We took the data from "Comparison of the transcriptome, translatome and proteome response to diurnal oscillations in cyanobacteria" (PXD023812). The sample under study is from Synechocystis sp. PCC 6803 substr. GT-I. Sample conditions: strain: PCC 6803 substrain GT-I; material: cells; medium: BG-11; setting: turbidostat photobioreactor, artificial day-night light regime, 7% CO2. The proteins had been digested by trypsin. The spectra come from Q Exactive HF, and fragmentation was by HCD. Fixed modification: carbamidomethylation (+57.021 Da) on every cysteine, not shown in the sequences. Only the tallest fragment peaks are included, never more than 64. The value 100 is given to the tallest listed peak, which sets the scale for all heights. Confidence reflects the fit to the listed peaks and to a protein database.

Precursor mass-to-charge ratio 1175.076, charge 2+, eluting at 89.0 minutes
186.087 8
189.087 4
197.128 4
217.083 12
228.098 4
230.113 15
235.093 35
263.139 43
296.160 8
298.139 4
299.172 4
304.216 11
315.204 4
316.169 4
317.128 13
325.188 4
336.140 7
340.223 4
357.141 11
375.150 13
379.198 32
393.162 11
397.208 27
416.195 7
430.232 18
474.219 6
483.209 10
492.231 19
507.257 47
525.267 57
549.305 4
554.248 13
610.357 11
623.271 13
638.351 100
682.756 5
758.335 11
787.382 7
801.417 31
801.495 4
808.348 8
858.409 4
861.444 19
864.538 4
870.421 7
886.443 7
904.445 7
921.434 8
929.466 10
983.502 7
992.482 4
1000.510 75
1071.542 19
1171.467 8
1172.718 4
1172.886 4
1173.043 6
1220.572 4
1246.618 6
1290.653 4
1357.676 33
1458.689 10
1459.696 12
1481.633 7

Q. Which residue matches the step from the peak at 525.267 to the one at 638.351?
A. Spacing 113.084 -> leucine or isoleucine (L/I), residue mass 113.084.

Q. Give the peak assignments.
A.
y2 235.093
y3 336.140
y4 393.162
y5 492.231
y6 623.271
y8 808.348
y9 921.434
b3 296.160
b4 397.208
b5 525.267
b6 638.351
b7 801.417
b8 929.466
b9 1000.510
b10 1071.542
b13 1357.676
y2-H2O 217.083
y4-H2O 375.150
y5-H2O 474.219
b4-H2O 379.198
b5-H2O 507.257
a6 610.357
internal GQ 186.087
internal TS 189.087
internal TQ 230.113
internal LGQ 299.172
internal GQM 317.128
internal GQMV 416.195

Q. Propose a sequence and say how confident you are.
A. [Gln->pyro-Glu]-QALTQIYQAASQAALGQMVGTSE (very high)

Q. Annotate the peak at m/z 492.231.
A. The peak at m/z 492.231 is the ion y5, which here means the last 5 residues (VGTSE), charge 1+.

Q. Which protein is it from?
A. Slr1429 protein (slr1429, P74538), residues 267 to 289.

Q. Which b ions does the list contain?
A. b3, b4, b5, b6, b7, b8, b9, b10 and b13.